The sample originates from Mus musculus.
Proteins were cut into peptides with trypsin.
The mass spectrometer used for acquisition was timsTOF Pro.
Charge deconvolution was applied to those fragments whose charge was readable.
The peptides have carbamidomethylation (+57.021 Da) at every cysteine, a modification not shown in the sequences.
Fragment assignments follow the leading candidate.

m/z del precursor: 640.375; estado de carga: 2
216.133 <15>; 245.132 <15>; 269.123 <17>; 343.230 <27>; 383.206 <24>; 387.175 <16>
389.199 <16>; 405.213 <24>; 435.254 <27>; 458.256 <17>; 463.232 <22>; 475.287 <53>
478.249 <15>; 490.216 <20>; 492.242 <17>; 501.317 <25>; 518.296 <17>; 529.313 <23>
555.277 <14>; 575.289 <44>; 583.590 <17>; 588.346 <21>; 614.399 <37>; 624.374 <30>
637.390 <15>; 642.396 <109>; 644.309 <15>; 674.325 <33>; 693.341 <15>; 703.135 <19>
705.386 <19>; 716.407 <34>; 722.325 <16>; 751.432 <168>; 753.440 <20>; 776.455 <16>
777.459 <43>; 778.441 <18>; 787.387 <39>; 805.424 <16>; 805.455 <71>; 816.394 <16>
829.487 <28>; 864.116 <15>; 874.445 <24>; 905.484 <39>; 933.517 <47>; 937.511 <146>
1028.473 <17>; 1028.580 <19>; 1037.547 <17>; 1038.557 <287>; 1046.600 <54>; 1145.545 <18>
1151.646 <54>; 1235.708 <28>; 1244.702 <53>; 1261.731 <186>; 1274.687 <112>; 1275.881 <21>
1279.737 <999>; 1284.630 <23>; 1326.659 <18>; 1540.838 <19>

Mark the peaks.
y4+ = 475.287; y6+ = 751.432; y7+ = 937.511; y8+ = 1038.557; y9+ = 1151.646; b3+ = 343.230; b4+ = 529.313; b5+ = 642.396; b6+ = 805.455; b7+ = 933.517; b8+ = 1046.600; y2-H2O+ = 216.133; y4-NH3+ = 458.256; b8-H2O+ = 1028.580; a4+ = 501.317; a5+ = 614.399; a6+ = 777.459; precursor+ = 1279.737; internal LYQ = 405.213; internal WLY = 463.232; internal YQLS = 492.242; internal LYQL = 518.296

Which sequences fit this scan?
KLTWLYQLSK - 99%